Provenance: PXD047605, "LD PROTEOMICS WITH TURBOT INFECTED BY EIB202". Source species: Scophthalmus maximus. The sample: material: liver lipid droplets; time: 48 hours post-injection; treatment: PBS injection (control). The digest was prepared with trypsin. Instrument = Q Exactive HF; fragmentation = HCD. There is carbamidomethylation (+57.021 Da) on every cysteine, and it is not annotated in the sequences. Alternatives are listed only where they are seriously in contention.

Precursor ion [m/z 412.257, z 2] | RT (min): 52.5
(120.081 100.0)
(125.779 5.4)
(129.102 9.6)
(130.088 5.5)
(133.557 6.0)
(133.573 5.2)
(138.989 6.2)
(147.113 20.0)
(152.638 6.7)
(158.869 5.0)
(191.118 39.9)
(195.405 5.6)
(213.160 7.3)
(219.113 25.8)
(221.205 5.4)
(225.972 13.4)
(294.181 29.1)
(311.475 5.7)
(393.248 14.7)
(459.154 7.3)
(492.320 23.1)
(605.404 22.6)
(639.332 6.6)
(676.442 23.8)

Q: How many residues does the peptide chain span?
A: Length: 7 residues.

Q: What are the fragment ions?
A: 147.113 = y1 +K, 294.181 = y2 +F, 393.248 = y3 +V, 492.320 = y4 +V, 605.404 = y5 +I, 676.442 = y6 +A, 219.113 = b2 +FA, 129.102 = y1-H2O, 130.088 = y1-NH3, 191.118 = a2, 213.160 = internal-IV, 120.081 = imm F

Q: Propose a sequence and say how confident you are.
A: FAIVVFK
Confidence: 99%